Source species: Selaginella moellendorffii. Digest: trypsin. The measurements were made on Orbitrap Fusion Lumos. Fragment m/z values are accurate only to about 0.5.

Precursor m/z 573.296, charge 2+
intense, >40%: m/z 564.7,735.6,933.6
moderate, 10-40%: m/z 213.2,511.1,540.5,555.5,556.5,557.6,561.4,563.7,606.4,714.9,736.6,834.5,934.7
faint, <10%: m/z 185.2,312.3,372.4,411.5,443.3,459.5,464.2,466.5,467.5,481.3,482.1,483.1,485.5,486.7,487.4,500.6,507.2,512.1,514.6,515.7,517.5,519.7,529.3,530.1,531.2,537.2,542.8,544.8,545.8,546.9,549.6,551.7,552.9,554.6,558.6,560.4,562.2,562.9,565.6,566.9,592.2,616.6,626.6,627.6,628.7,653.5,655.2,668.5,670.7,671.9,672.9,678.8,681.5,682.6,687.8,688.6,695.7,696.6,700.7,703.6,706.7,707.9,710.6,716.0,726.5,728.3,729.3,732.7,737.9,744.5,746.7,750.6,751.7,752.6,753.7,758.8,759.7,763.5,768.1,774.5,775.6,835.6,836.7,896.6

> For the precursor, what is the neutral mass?
1144.577 Da, obtained as 2 × (m/z − 1.00728).

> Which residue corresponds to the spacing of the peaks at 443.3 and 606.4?
A gap of 163.1 fits tyrosine (Y), residue mass 163.1.

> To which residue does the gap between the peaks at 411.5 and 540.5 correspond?
Between the peaks lies a gap of 129.0, matching glutamate (E), for which the residue mass is 129.0.

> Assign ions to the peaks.
y3+	372.4
y4+	443.3
y5+	606.4
y6+	735.6
y7+	834.5
y8+	933.6
y8++	467.5
b2+	213.2
b3+	312.3
b4+	411.5
b5+	540.5
b6+	703.6
b7+	774.5
a2+	185.2
prec-H2O++	564.7
y6+ isotope	736.6
y7+ isotope	835.6
y8+ isotope	934.7

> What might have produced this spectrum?
LVVVEYAESH (98%)

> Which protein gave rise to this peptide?
Thioredoxin domain-containing protein (SELMODRAFT_25342, D8T1R0), residues 25 to 34; number of other genes with the same peptide: 1.

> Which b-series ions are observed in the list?
b2, b3, b4, b5, b6 and b7.

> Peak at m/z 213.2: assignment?
The m/z 213.2 peak is b2+, meaning the first 2 residues (LV), charge 1+.